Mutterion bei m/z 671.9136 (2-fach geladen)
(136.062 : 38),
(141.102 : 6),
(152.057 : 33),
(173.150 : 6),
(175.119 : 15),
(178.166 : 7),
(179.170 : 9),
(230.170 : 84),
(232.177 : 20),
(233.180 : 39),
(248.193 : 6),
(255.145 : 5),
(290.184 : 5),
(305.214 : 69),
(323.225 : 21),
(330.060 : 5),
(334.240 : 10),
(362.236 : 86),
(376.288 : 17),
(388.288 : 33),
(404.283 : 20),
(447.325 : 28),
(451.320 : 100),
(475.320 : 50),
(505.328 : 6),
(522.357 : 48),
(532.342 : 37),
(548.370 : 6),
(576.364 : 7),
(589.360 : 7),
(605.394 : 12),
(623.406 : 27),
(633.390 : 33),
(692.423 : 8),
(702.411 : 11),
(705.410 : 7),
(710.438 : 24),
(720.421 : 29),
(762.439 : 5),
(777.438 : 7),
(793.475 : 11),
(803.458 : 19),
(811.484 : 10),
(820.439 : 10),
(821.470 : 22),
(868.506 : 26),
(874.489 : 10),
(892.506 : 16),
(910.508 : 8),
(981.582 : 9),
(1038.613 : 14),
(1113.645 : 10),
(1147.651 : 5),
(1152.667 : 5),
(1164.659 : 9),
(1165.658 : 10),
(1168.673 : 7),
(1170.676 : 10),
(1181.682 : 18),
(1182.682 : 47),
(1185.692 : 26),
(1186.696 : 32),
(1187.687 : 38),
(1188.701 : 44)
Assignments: y1 at 451.320, b1 at 362.236, intact tag at 305.214, b2 at 475.320, y2 at 522.357, b3 at 532.342, b4 at 633.390, b5 at 720.421, a2 at 447.325, y3 at 623.406, y6 at 868.506, y4 at 710.438, b6 at 821.470, b6-H2O at 803.458, b7 at 892.506, y3-H2O at 605.394, b5-H2O at 702.411, y5-H2O at 793.475, y5 at 811.484, a1 at 334.240, b7-H2O at 874.489, y7 at 981.582, y4-H2O at 692.423, y2-NH3 at 505.328
Sequences that fit:
1. (tmtpro)-GLGTSTAK(tmtpro) (confidence 99%)
Mods: a TMTpro tag on the N-terminus and a TMTpro tag on K8
Molecular formula: C46[13C]14H105N11[15N]4O18
Calculated mass: 1341.8113 Da
Precursor error: +1.0 ppm
Backbone bonds with an ion: 7 of 7
Source protein: DNA topoisomerase 2-beta (Top2b, Q64511)
Organism: Mus musculus
Observed mass: 1341.813 Da

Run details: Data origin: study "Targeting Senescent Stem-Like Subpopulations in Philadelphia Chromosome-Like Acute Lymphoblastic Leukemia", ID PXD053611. The material is from Mus musculus. Protease used: trypsin. Spectra were recorded on Q Exactive HF using HCD fragmentation.